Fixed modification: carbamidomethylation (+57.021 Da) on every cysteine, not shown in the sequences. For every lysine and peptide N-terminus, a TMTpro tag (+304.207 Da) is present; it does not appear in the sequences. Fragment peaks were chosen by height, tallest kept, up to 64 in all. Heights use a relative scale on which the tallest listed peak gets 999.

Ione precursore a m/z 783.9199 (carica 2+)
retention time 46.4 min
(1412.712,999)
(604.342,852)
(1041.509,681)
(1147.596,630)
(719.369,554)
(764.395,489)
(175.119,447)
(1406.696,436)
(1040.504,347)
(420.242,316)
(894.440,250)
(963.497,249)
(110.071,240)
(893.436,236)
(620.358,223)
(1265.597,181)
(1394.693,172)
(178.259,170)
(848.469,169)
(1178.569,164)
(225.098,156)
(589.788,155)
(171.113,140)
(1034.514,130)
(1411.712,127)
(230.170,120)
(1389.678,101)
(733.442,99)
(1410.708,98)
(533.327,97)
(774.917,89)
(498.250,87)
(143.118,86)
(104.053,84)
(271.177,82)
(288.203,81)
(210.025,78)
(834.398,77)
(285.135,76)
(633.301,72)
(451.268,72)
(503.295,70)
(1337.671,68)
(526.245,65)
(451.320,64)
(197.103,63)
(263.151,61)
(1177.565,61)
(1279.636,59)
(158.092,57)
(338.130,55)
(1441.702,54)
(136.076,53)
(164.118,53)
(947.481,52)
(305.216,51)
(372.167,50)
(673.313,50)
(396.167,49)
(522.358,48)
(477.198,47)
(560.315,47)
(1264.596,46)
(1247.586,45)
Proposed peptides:
  DLSIDDTSQIR (99%)
Mods: only the fixed ones; Molecular formula: C59[13C]7H112N16[15N]2O25; Bonds covered: 9 of 10; Residues whose order the peaks leave open: S8-Q9
Fragment annotation: 158.092 y1-NH3 | 175.119 y1 | 271.177 y2-NH3 | 288.203 y2 | 305.216 tag ion | 420.242 b1 | 503.295 y4 | 533.327 b2 | 604.342 y5 | 620.358 b3 | 719.369 y6 | 733.442 b4 | 774.917 p-H2O^2 | 834.398 y7 | 848.469 b5 | 947.481 y8 | 963.497 b6 | 1034.514 y9 | 1147.596 y10 | 1279.636 b9

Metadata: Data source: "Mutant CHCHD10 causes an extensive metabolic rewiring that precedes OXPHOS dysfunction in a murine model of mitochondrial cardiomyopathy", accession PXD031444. The sample material stems from Mus musculus. Conditions of this sample: material: heart. Proteins were subjected to digestion with trypsin. Mass spectrometer Orbitrap Fusion Lumos, fragmentation HCD.